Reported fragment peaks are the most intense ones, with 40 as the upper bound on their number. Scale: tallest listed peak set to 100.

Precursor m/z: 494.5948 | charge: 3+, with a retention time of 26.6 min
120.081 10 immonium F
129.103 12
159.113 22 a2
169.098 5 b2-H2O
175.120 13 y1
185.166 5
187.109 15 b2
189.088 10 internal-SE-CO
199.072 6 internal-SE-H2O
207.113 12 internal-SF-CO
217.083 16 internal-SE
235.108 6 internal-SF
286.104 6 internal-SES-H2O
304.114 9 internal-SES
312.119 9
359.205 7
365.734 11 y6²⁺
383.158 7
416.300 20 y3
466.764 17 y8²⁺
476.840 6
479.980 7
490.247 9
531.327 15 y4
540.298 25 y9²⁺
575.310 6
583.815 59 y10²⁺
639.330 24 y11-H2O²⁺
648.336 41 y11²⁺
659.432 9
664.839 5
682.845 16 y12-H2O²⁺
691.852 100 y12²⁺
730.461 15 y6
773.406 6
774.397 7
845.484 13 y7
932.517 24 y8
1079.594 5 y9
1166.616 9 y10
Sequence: VSESFSDAKDKLR
Match confidence: very strong
Also possible: none close
Modifications: none
Molecular formula: C63H104N18O23
Mass error: +7.0 ppm
Intensity explained: 85%
Protein match: Tyrosine 3-monooxygenase (TH, P07101)
Location: 464-476
Protein's organism: Homo sapiens
Residues whose order the peaks leave open: A8-K9, K11-L12

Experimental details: Organism: Homo sapiens. Fragmentation by HCD.